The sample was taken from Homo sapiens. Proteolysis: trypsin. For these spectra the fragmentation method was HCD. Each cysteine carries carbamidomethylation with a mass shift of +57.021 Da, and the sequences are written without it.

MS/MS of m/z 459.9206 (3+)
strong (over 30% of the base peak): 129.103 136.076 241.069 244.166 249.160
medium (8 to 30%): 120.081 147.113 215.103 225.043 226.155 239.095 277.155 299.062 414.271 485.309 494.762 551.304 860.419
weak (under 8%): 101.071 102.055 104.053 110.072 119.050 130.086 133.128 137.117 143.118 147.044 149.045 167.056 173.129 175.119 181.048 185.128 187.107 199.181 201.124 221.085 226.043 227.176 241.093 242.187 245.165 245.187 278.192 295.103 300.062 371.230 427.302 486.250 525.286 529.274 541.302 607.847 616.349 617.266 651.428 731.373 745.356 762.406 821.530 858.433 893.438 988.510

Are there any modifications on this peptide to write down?
No, none.

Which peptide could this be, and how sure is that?
- YLLKEDMAGIPK, 99%

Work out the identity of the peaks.
mz,ion
102.055,E immonium
104.053,M immonium
129.103,y1-H2O
130.086,y1-NH3
136.076,Y immonium
147.113,y1
199.181,internal-LL-CO
226.155,y2-H2O
227.176,internal-LL
242.187,internal-LK
244.166,y2
249.160,a2
277.155,b2
371.230,internal-LKE
414.271,y4
485.309,y5
486.250,y9-NH3++
494.762,y9++
551.304,y10++
607.847,y11++
616.349,y6
731.373,y7
762.406,b6
860.419,y8
893.438,b7
988.510,y9

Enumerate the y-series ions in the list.
y1, y2, y4, y5, y6, y7, y8, y9, y10 and y11.

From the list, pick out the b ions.
b2, b6 and b7.